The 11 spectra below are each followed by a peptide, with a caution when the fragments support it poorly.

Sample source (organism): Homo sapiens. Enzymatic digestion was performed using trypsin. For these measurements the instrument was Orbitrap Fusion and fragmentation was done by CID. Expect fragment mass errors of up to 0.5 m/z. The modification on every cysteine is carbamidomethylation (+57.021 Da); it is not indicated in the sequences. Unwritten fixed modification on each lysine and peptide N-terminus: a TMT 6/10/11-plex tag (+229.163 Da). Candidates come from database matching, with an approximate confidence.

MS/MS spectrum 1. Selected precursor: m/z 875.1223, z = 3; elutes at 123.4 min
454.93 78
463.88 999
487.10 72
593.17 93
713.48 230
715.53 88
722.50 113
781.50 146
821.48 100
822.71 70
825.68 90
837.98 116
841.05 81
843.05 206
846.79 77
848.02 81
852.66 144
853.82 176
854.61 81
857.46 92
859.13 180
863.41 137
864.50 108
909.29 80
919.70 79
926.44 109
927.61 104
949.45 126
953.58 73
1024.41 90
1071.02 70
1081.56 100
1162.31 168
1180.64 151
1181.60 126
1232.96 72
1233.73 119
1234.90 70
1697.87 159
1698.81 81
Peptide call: AYETMAGAGVPFSAN[+0.9840]GRPLASGIR
Estimated confidence: 0.40
Fragment matches: 463.88 -> y9^2 | 713.48 -> y7 | 1162.31 -> y23^2 | 1697.87 -> b15 | 1180.64 -> b10 | 852.66 -> y8-NH3 | 1181.60 -> b10 iso1 | 722.50 -> y14^2 | 926.44 -> y9 | 1081.56 -> b9 | 593.17 -> b3 | 1024.41 -> b8 | 825.68 -> b5 | 1698.81 -> b15 iso1 | 454.93 -> y9-H2O^2 | 953.58 -> b7

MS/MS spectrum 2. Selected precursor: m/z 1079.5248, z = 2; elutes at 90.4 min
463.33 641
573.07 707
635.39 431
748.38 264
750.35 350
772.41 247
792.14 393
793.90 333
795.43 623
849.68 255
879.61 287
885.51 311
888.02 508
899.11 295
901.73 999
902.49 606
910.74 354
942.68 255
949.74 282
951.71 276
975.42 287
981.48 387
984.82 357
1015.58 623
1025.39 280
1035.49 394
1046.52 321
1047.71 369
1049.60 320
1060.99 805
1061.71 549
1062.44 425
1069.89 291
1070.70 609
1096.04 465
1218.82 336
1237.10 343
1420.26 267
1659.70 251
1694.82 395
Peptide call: STSNETMQAVEDGDSK as its M+1 isotope
Estimated confidence: 0.90
Fragment matches: 463.33 -> y2 | 635.39 -> y4 | 1694.82 -> b14 | 750.35 -> y5 | 1049.60 -> y8 | 1069.89 -> p-H2O^2 | 879.61 -> y6 | 748.38 -> b5 | 849.68 -> b6

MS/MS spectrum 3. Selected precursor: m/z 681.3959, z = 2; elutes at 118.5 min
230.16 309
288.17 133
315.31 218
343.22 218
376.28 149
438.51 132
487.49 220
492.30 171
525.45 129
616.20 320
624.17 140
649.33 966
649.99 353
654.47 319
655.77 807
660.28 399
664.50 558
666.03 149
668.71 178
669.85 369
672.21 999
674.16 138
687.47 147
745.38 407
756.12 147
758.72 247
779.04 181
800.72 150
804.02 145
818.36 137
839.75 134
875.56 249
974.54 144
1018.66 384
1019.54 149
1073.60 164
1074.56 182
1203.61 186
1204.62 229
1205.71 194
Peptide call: LSGEAMGVVLR as its M+1 isotope
Estimated confidence: 0.99
Fragment matches: 672.21 -> p-H2O^2 | 745.38 -> y7 | 1018.66 -> y10 | 616.20 -> b4 | 875.56 -> b7 | 487.49 -> b3 | 315.31 -> a1 | 343.22 -> b1 | 1073.60 -> b9 | 1019.54 -> y10 iso1 | 687.47 -> b5 | 974.54 -> b8 | 818.36 -> b6 | 288.17 -> y2

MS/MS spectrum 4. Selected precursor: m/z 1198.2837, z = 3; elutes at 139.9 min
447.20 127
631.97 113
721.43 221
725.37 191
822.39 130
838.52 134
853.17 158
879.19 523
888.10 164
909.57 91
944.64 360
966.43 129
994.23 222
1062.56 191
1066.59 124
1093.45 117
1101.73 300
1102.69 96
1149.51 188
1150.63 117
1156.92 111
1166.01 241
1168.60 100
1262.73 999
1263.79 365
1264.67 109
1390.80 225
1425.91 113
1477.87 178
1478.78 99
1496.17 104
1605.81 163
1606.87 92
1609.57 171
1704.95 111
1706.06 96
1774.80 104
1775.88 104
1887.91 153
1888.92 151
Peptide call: FETNPEDSPADQTLIVQSQPVEVIYDAK as its M+1 isotope
Estimated confidence: 0.55
Also possible: FETNPEDSPADQ[+0.9840]TLIVQSQPVEVIYDAK (0.15); FETNPEDSPADQTLIVQ[+0.9840]SQPVEVIYDAK (0.10); FETNPEDSPADQTLIVQSQ[+0.9840]PVEVIYDAK (0.05)
Fragment matches (best match): 1262.73 -> y9 | 879.19 -> b14-H2O^2 | 944.64 -> b15^2 | 1101.73 -> b18^2 | 1166.01 -> b19^2 | 1390.80 -> y10 | 994.23 -> b16^2 | 721.43 -> b4 | 725.37 -> y4 | 1062.56 -> b7 | 1149.51 -> b8 | 1477.87 -> y11 | 888.10 -> b14^2 | 1605.81 -> y12 | 853.17 -> y13^2 | 1887.91 -> b15 | 1888.92 -> b15 iso1 | 838.52 -> y5 | 966.43 -> y15^2 | 447.20 -> y2 | 1066.59 -> y7 | 1150.63 -> b8 iso1 | 631.97 -> y9^2 | 1704.95 -> y13 | 1775.88 -> b14 iso1 | 1774.80 -> b14 | 1478.78 -> y11 iso1 | 1706.06 -> y13 iso1 | 1606.87 -> y12 iso1 | 909.57 -> y14^2

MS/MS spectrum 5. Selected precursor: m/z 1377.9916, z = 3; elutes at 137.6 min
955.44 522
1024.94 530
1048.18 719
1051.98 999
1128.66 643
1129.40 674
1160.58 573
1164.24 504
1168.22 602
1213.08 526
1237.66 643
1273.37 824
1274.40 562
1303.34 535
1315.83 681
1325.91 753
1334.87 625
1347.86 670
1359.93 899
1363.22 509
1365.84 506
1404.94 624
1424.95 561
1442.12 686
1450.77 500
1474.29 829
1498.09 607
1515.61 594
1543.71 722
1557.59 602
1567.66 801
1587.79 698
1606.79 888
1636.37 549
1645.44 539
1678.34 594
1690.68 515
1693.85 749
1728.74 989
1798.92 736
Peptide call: GEPEEDLEYFECSNVPVSTINHAFSSSEAGIEK as its M+2 isotope
Estimated confidence: 0.35
Also possible: GEPEEDLEYFECSN[+0.9840]VPVSTINHAFSSSEAGIEK as its M+1 isotope (0.10); PLYQPM[+15.9949]QPHPQHLASMGFDPRWLMMQSYMDPR as its M+1 isotope (0.05)
Fragment matches (best match): 1051.98 -> y18^2 | 1728.74 -> b29^2 | 1567.66 -> b11 | 1128.66 -> b8 | 1498.09 -> b24^2

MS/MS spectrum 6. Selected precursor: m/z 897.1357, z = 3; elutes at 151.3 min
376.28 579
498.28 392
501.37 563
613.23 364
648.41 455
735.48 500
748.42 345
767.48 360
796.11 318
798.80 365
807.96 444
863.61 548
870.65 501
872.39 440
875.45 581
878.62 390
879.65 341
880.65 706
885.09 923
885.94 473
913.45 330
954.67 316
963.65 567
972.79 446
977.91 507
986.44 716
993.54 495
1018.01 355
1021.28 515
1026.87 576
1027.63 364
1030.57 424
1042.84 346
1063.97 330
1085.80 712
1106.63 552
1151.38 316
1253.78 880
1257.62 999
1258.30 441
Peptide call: DAM[+15.9949]GFLLLFDLTNEQSFLNVR as its M+1 isotope
Estimated confidence: 0.99
Fragment matches: 1257.62 -> b20^2 | 1253.78 -> b9 | 880.65 -> b6 | 501.37 -> y4 | 1106.63 -> y9 or b8 | 863.61 -> y7 | 1021.28 -> b16^2 | 977.91 -> b15^2 | 735.48 -> y6 | 993.54 -> b7 | 648.41 -> y5 | 767.48 -> b5 | 913.45 -> b14^2 | 1063.97 -> y18^2 | 1151.38 -> b18^2

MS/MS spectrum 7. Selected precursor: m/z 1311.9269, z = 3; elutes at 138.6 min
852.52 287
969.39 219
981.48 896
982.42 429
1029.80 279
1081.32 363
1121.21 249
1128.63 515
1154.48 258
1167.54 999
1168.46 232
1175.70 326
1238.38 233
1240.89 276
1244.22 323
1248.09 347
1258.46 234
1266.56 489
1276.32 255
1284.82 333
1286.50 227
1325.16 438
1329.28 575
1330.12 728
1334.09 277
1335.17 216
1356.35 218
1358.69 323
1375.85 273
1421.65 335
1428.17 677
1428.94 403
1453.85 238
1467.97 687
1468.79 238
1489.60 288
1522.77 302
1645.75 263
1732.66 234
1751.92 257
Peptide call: M[+15.9949]QEPGQIVETYTEEDPEGAMSVVSVETSDDGTTR as its M+1 isotope
Estimated confidence: 0.60
Also possible: MQEP[+15.9949]GQIVETYTEEDPEGAMSVVSVETSDDGTTR as its M+1 isotope (0.30)
Fragment matches (best match): 1167.54 -> y11 | 981.48 -> y9 | 1467.97 -> b25-H2O^2 | 1128.63 -> b8 | 1266.56 -> y12 | 1325.16 -> b22-H2O^2 | 982.42 -> y9 iso1 | 1284.82 -> b21^2 | 1175.70 -> b19^2 | 1358.69 -> b10 | 852.52 -> y8 | 1334.09 -> b22^2 | 1751.92 -> b13 | 1168.46 -> y11 iso1 | 969.39 -> y19^2

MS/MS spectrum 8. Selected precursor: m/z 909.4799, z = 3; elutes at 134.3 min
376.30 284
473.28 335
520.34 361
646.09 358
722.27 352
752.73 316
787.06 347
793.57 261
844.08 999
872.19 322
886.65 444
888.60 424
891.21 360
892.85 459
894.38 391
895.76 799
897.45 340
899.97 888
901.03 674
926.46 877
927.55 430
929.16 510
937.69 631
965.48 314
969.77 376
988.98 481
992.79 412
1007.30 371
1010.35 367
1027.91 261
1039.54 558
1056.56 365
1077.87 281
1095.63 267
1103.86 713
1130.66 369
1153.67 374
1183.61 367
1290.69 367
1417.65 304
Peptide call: NYSLNDATITLHNIGFSDSGK as its M+1 isotope
Estimated confidence: 0.98
Fragment matches: 844.08 -> b13^2 | 926.46 -> y7 | 895.76 -> y15^2 | 1103.86 -> b18^2 | 1039.54 -> y8 | 929.16 -> b15^2 | 927.55 -> y7 iso1 | 1153.67 -> y9 | 1290.69 -> y10 | 1010.35 -> y17^2 | 520.34 -> y3 | 646.09 -> y10^2 | 722.27 -> y5 | 787.06 -> b12^2 | 752.73 -> y12^2 | 376.30 -> y1 | 793.57 -> a5

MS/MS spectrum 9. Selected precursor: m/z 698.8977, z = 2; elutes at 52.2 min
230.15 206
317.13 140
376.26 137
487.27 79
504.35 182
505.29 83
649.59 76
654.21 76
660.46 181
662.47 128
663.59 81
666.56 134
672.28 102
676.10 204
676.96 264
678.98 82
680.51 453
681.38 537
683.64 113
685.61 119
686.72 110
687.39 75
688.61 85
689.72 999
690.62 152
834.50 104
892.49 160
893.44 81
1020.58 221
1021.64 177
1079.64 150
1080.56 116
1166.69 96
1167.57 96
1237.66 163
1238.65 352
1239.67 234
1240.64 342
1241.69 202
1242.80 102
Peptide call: STGSSSGVQK as its M+1 isotope
Estimated confidence: 0.99
Fragment matches: 689.72 -> p-H2O^2 | 1020.58 -> b9 | 504.35 -> y2 | 660.46 -> y4 | 1021.64 -> b9 iso1 | 892.49 -> b8 | 1079.64 -> y9 | 317.13 -> b1 | 376.26 -> y1 | 1080.56 -> y9 iso1 | 834.50 -> y6 | 505.29 -> y2 iso1 | 893.44 -> b8 iso1 | 487.27 -> y2-NH3 | 649.59 -> b5

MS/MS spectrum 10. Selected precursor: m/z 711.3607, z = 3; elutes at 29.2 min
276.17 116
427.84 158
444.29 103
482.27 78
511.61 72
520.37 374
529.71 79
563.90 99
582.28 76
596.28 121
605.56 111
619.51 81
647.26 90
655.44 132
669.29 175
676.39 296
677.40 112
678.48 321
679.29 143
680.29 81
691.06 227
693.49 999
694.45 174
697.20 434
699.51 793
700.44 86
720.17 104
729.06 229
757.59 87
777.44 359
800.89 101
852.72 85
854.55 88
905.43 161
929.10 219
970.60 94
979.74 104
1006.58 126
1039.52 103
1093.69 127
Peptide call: HSQSGQGQSTQTGSR[+0.9840]VTR
Estimated confidence: 0.90
Fragment matches: 520.37 -> b8^2 | 777.44 -> y7 | 678.48 -> b11^2 | 676.39 -> y6 | 729.06 -> b12^2 | 929.10 -> b16^2 | 669.29 -> b4 or b11-H2O^2 | 905.43 -> y8 | 427.84 -> b6^2 | 1093.69 -> y10 | 1006.58 -> y9 | 276.17 -> y2 | 677.40 -> y6 iso1 | 605.56 -> b10-H2O^2 | 979.74 -> b17^2 | 1039.52 -> b8 | 800.89 -> b14^2 | 563.90 -> b9^2 | 970.60 -> b17-H2O^2 | 854.55 -> b6 | 757.59 -> b13^2 | 619.51 -> y5 | 582.28 -> b3

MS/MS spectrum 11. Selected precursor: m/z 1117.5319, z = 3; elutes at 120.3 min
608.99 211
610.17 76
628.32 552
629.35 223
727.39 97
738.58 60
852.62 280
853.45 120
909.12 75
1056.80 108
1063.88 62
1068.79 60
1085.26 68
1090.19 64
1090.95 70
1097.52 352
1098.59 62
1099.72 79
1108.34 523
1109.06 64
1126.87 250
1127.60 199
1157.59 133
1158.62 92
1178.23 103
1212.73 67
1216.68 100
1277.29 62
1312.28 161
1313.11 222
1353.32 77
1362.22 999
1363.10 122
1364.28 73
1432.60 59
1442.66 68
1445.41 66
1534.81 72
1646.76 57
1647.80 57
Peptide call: GREETVAEDVCIDLTCDSGSQAVPSPATR as its M+1 isotope
Estimated confidence: 0.30
Fragment matches: 628.32 -> y6 | 852.62 -> b13^2 | 629.35 -> y6 iso1 | 608.99 -> b9^2 | 1312.28 -> b22^2 | 1157.59 -> y12 | 1216.68 -> b9 | 727.39 -> y7 | 1158.62 -> y12 iso1 | 909.12 -> b14^2 | 1212.73 -> b20^2 | 738.58 -> b11^2 | 1432.60 -> y14 | 1647.80 -> y16 iso1 | 1646.76 -> y16